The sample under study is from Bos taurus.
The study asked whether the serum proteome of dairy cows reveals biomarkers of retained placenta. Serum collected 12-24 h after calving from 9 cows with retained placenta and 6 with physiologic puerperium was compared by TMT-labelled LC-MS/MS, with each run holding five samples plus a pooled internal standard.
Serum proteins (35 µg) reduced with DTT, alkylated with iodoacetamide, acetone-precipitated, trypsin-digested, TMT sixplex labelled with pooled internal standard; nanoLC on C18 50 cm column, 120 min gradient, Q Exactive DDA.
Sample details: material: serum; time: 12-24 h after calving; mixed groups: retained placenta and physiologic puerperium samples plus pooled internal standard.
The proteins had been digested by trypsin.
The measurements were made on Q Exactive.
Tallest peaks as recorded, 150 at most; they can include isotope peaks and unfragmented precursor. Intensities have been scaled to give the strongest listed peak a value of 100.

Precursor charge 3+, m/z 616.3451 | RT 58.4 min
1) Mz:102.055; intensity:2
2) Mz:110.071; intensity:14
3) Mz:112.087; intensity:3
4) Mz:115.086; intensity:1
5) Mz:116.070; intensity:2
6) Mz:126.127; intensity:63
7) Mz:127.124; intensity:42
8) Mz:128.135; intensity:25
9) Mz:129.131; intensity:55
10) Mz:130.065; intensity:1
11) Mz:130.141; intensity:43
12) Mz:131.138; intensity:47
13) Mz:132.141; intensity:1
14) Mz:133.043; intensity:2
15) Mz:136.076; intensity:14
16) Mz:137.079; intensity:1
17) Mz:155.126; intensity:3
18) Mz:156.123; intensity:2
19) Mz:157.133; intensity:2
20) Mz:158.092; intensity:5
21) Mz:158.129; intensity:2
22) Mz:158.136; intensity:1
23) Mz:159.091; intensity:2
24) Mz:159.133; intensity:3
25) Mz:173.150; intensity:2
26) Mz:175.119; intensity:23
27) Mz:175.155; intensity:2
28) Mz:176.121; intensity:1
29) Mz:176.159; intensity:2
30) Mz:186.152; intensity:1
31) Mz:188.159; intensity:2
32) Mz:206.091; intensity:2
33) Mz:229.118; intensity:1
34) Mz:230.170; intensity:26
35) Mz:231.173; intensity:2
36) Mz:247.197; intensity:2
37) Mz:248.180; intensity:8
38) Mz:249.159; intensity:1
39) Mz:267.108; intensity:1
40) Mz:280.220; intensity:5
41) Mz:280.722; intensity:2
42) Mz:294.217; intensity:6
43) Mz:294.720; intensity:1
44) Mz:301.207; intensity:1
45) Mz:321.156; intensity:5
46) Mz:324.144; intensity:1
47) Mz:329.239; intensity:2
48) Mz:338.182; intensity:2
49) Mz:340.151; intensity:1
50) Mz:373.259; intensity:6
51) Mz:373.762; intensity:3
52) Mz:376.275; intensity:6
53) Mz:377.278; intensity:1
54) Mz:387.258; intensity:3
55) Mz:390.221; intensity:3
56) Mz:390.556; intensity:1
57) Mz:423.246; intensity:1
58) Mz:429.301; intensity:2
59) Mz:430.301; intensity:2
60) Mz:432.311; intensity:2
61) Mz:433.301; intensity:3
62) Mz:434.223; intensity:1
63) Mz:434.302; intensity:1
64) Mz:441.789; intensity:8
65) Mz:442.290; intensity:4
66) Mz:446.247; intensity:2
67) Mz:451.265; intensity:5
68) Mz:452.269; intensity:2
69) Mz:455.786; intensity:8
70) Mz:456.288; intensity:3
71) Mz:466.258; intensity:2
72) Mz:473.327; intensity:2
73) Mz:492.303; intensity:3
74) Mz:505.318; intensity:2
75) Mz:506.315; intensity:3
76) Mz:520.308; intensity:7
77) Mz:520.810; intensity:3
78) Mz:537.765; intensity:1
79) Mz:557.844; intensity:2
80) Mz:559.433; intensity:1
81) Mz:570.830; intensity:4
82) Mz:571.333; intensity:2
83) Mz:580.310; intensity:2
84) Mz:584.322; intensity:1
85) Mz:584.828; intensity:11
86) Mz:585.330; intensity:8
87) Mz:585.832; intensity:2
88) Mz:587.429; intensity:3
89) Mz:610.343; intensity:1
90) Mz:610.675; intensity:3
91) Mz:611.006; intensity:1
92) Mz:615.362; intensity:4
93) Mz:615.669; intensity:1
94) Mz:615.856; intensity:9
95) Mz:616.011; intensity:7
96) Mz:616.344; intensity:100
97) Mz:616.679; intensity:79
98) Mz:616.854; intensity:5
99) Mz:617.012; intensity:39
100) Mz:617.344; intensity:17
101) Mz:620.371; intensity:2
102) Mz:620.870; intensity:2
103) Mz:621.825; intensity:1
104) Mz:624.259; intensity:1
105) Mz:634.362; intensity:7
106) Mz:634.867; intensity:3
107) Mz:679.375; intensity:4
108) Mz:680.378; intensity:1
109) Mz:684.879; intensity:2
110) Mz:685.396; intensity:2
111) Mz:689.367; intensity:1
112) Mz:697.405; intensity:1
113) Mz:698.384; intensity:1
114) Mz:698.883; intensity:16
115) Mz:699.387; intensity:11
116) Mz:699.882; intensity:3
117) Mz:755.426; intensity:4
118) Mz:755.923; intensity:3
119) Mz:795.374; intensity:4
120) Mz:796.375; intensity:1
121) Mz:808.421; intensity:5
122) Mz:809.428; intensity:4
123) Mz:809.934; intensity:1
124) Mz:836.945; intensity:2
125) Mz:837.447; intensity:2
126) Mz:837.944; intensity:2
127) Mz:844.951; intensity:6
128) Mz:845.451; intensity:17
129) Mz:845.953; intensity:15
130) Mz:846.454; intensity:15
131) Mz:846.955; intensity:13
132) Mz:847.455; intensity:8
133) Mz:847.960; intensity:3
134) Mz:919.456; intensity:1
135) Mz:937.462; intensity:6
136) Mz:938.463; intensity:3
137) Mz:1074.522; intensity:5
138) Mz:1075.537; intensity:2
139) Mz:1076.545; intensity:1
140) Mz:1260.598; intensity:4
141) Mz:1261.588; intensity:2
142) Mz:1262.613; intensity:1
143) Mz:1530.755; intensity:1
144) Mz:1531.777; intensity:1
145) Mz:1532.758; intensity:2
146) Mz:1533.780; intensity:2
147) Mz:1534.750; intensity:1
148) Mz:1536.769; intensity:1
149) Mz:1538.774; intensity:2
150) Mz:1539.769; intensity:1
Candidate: [TMT6plex]-K[TMT6plex]WHEEVEIYR
ID confidence: 99%
Mods: a TMT 6/10/11-plex tag on the N-terminus and a TMT 6/10/11-plex tag on K1; Elemental formula: C80[13C]8H133N19[15N]2O22; Calculated monoisotopic mass: 1846.0143 Da; Matched intensity: 74%; Bonds covered: 9 of 9; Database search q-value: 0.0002; Protein match: Apolipoprotein A-I (APOA1, P15497); Species: Bos taurus; Measured neutral mass: 1846.013 Da; Residues the ladder does not order: none
Assignments: Imm-E = 102.06 | Imm-H = 110.07 | Imm-R-NH3 = 112.09 | tag reporter = 126.13 | tag reporter = 127.12 | tag reporter = 128.14 | tag reporter = 129.13 | tag reporter = 130.14 | tag reporter = 131.14 | tag reporter isotope = 132.14 | Imm-Y = 136.08 | Imm-Y isotope = 137.08 | y(1)-NH3 = 158.09 | Imm-W = 159.09 | y(1) = 175.12 | y(1) isotope = 176.12 | int(EV) = 229.12 | whole tag = 230.17 | whole tag isotope = 231.17 | int(HE) = 267.11 | b(1)++ = 294.22 | b(1)++ isotope = 294.72 | y(2)-NH3 = 321.16 | int(WH) = 324.14 | y(2) = 338.18 | b(2)++ = 387.26 | y(3) = 451.27 | y(3) isotope = 452.27 | b(3)++ = 455.79 | b(3)++ isotope = 456.29 | b(4)++ = 520.31 | b(4)++ isotope = 520.81 | y(8)++ = 537.77 | a(1) = 559.43 | y(4) = 580.31 | b(5)++ = 584.83 | b(5)++ isotope = 585.33 | b(5)++ 2nd isotope = 585.83 | b(1) = 587.43 | parent-H2O+++ = 610.34 | parent-H2O+++ isotope = 610.68 | parent-H2O+++ 2nd isotope = 611.01 | parent+++ = 616.34 | parent+++ isotope = 616.68 | parent+++ 2nd isotope = 617.01 | parent+++ 3rd isotope = 617.34 | b(6)++ = 634.36 | b(6)++ isotope = 634.87 | y(5) = 679.38 | y(5) isotope = 680.38 | b(7)++ = 698.88 | b(7)++ isotope = 699.39 | b(7)++ 2nd isotope = 699.88 | b(8)++ = 755.43 | b(8)++ isotope = 755.92 | y(6) = 808.42 | y(6) isotope = 809.43 | y(7)-H2O = 919.46 | y(7) = 937.46 | y(7) isotope = 938.46 | y(8) = 1074.52 | y(9) = 1260.60